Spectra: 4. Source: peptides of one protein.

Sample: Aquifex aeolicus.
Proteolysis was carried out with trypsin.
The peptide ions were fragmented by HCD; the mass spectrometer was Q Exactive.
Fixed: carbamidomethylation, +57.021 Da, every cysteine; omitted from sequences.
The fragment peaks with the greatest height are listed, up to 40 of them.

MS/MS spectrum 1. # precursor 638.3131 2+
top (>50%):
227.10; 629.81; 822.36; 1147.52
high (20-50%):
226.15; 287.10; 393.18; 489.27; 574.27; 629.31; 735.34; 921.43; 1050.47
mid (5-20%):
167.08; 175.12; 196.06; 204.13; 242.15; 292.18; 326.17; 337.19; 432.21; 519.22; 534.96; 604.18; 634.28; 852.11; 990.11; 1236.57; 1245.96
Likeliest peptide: KPEVSTAMPCR 99%
Fragment ions:
| m/z | ion |
|---|---|
| 175.12 | y1 |
| 226.15 | b2 |
| 227.10 | internal-PE |
| 326.17 | internal-PEV |
| 337.19 | b3-H2O |
| 432.21 | y3 |
| 574.27 | y10++ |
| 629.31 | precursor-H2O++ |
| 629.81 | precursor-NH3++ |
| 634.28 | y5 |
| 735.34 | y6 |
| 822.36 | y7 |
| 921.43 | y8 |
| 1050.47 | y9 |
| 1147.52 | y10 |

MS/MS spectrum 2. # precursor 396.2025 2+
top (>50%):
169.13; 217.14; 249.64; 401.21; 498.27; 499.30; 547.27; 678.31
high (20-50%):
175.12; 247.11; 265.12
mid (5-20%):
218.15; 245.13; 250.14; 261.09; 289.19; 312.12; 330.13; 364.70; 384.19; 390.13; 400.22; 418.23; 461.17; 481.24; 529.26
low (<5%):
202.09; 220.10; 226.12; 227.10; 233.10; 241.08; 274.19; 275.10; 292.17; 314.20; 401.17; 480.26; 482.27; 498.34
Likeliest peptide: IMEEAAK 99%
Fragment ions:
| m/z | ion |
|---|---|
| 217.14 | a2 |
| 218.15 | y2 |
| 245.13 | b2 |
| 289.19 | y3 |
| 312.12 | internal-EEA-H2O |
| 330.13 | internal-EEA |
| 390.13 | internal-MEE |
| 400.22 | y4-H2O |
| 401.17 | internal-EEAA |
| 418.23 | y4 |
| 461.17 | internal-MEEA |
| 529.26 | y5-H2O |
| 547.27 | y5 |
| 678.31 | y6 |

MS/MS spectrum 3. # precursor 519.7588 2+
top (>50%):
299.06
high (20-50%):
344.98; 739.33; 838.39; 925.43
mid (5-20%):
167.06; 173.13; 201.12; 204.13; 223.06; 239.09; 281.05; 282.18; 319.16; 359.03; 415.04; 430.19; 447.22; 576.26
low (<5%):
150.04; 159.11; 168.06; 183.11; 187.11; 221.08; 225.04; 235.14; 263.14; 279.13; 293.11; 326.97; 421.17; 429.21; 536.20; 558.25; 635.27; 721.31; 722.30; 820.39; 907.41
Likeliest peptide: ISVYEQDGK 99%
Fragment ions:
| m/z | ion |
|---|---|
| 173.13 | a2 |
| 183.11 | b2-H2O |
| 187.11 | y2-NH3 |
| 201.12 | b2 |
| 204.13 | y2 |
| 235.14 | internal-VY-CO |
| 263.14 | internal-VY |
| 282.18 | b3-H2O |
| 293.11 | internal-YE |
| 319.16 | y3 |
| 421.17 | internal-YEQ |
| 429.21 | y4-H2O |
| 430.19 | y4-NH3 |
| 447.22 | y4 |
| 536.20 | internal-YEQD |
| 558.25 | y5-H2O |
| 576.26 | y5 |
| 721.31 | y6-H2O |
| 722.30 | y6-NH3 |
| 739.33 | y6 |
| 820.39 | y7-H2O |
| 838.39 | y7 |
| 907.41 | y8-H2O |
| 925.43 | y8 |

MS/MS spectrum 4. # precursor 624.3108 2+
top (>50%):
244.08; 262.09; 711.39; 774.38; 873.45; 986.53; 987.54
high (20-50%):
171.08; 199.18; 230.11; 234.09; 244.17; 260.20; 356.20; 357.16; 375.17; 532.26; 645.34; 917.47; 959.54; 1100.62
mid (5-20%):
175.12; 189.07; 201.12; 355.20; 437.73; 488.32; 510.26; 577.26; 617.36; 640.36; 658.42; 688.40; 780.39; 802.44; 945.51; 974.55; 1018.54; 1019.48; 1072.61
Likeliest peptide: CTIVEICQPK 99%
Fragment ions:
| m/z | ion |
|---|---|
| 234.09 | a2 |
| 244.08 | b2-H2O |
| 244.17 | y2 |
| 262.09 | b2 |
| 355.20 | y3-NH3 |
| 357.16 | b3-H2O |
| 375.17 | b3 |
| 532.26 | y4 |
| 645.34 | y5 |
| 774.38 | y6 |
| 873.45 | y7 |
| 986.53 | y8 |

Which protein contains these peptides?
DUF302 domain-containing protein (aq_598, O66857).

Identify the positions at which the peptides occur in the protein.
CTIVEICQPK (53-62), KPEVSTAMPCR (71-81), ISVYEQDGK (82-90), IMEEAAK (124-130).

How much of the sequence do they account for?
37 of 130 residues (28%).